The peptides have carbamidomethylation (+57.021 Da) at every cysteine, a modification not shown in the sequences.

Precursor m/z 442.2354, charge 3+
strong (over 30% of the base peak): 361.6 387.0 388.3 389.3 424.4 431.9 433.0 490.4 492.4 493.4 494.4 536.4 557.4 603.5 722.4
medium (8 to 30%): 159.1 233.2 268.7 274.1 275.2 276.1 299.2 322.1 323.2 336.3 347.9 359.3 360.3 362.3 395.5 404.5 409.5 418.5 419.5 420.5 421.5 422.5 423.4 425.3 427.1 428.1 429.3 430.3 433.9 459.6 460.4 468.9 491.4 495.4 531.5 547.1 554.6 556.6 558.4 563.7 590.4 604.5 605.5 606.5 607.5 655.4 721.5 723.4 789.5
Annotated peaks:
- y_3, 389.3
- y_4, 490.4
- y_5, 603.5
- y_6, 789.5
- y_6^2, 395.5
- b_2, 336.3
- b_3^2, 233.2
- b_4, 536.4
- b_4^2, 268.7
- b_5, 722.4
- b_5^2, 361.6
- b_6^2, 418.5
- b_7^2, 468.9
- W immonium, 159.1
- y_4 M+1, 491.4
- y_5 M+1, 604.5
- b_5 M+1, 723.4
Proposed sequence: (+42.01)-RHEAWITLEK, probability 0.80
Neutral mass: 1323.684 Da

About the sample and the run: Enzyme: trypsin. Data were collected on LTQ Orbitrap Velos. Fragments were measured at unit resolution, so match them within 0.5 m/z.